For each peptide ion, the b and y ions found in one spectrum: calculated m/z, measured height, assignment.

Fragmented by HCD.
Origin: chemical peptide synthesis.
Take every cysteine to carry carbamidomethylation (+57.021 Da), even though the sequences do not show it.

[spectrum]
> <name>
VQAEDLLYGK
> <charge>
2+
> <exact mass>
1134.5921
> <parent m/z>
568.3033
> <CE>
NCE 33
|Ion m/z|INTENSITY|assignment|
|-----|-----|-----|
|147.113|2500|y1|
|204.134|4299|y2|
|228.134|5898|b2|
|299.171|800|b3|
|367.198|7598|y3|
|419.221|300|y7(2+)|
|480.282|3401|y4|
|593.366|1700|y5|
|708.393|1899|y6|
|837.435|2300|y7|
|908.472|10000|y8|
|1036.531|700|y9|

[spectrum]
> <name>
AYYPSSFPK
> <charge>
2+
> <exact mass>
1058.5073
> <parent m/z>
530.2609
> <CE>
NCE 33
|Ion m/z|INTENSITY|assignment|
|-----|-----|-----|
|147.113|700|y1|
|235.108|3301|b2|
|244.166|3000|y2|
|331.679|2600|y6(2+)|
|391.234|500|y3|
|398.171|200|b3|
|413.211|900|y7(2+)|
|478.266|600|y4|
|565.298|1400|y5|
|582.256|600|b5|
|662.351|10000|y6|
|825.414|3799|y7|
|988.477|200|y8|

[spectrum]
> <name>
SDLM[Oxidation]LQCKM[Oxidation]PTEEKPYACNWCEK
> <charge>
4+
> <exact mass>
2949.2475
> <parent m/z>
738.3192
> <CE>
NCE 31
|Ion m/z|INTENSITY|assignment|
|-----|-----|-----|
|147.113|2700|y1|
|203.066|3701|b2|
|276.155|600|y2|
|316.150|5801|b3|
|436.186|2600|y3|
|463.186|3899|b4|
|576.270|1899|b5|
|604.596|900|y14(3+)|
|614.250|4099|y9(2+)|
|618.775|400|b10(2+)|
|622.265|1899|y4|
|669.299|500|b11(2+)|
|678.297|1600|y10(2+)|
|696.306|900|y16(3+)|
|704.328|1300|b6|
|733.820|400|b12(2+)|
|736.308|1600|y5|
|742.818|1000|y11(2+)|
|749.649|500|y17(3+)|
|798.341|900|b13(2+)|
|807.340|1400|y12(2+)|
|830.030|1000|y19(3+)|
|857.864|1500|y13(2+)|
|864.359|1200|b7|
|879.042|800|y20(3+)|
|896.339|2500|y6|
|906.390|5298|y14(2+)|
|967.376|3501|y7|
|979.908|700|y15(2+)|
|992.454|600|b8|
|1043.955|600|y16(2+)|
|1130.439|1500|y8|
|1139.489|600|b9|
|1227.492|10000|y9|
|1355.587|1200|y10|

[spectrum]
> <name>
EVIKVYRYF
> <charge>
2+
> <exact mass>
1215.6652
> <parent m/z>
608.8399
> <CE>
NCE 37
|Ion m/z|INTENSITY|assignment|
|-----|-----|-----|
|166.086|700|y1|
|229.118|3601|b2|
|329.150|500|y2|
|438.242|1300|y6(2+)|
|444.769|300|b7(2+)|
|485.251|700|y3|
|526.300|500|b8(2+)|
|569.366|200|b5|
|648.314|5000|y4|
|747.382|10000|y5|
|875.477|8799|y6|
|988.561|4500|y7|

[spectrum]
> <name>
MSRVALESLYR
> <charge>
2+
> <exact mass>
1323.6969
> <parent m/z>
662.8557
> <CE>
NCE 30
|Ion m/z|INTENSITY|assignment|
|-----|-----|-----|
|175.119|10000|y1|
|219.080|700|b2|
|338.182|700|y2|
|375.181|3101|b3|
|437.726|500|b8(2+)|
|538.298|6899|y4|
|553.819|1200|y9(2+)|
|597.336|700|y10(2+)|
|658.370|600|b6|
|667.341|2800|y5|
|780.425|2900|y6|
|787.413|6201|b7|
|851.462|7002|y7|
|874.445|2600|b8|
|950.531|7900|y8|
|987.529|6299|b9|
|1150.593|5298|b10|